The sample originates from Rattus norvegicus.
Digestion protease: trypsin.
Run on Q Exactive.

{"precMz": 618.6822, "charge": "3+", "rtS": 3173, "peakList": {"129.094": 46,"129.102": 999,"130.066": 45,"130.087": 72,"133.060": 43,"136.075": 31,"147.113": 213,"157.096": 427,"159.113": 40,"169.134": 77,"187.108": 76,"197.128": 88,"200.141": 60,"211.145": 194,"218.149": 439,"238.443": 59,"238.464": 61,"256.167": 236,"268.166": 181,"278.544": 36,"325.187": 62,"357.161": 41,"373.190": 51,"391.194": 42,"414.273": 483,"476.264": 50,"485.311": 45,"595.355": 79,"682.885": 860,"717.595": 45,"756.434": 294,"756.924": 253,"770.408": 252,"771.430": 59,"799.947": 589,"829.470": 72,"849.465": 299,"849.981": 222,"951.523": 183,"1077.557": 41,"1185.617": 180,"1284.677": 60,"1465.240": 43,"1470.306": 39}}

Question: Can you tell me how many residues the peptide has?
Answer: Its length is 18 residues.

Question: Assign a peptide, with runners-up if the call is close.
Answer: GVVSFPIRVEPGMAPVAK
Chance of being right: 99%

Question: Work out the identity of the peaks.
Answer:
129.102  a2
682.885  y13^2
799.947  y15^2
414.273  y4
218.149  y2
157.096  b2
849.465  y16^2
756.434  y14^2
770.408  y8
256.167  b3
147.113  y1
211.145  internal PI
268.166  internal APV
197.128  internal PV
595.355  internal PIRVE
169.134  internal PV-CO
187.108  internal VS
130.087  y1-NH3
325.187  b4-H2O
200.141  y2-H2O
485.311  y5
357.161  internal PGMA
159.113  y3^2

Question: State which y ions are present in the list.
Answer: y1, y2, y3, y4, y5, y8, y13, y14, y15 and y16.

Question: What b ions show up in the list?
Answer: b2 and b3.

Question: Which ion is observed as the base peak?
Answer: Peak at m/z 129.102, assigned a2: the first 2 residues (GV), charge 1+, minus CO.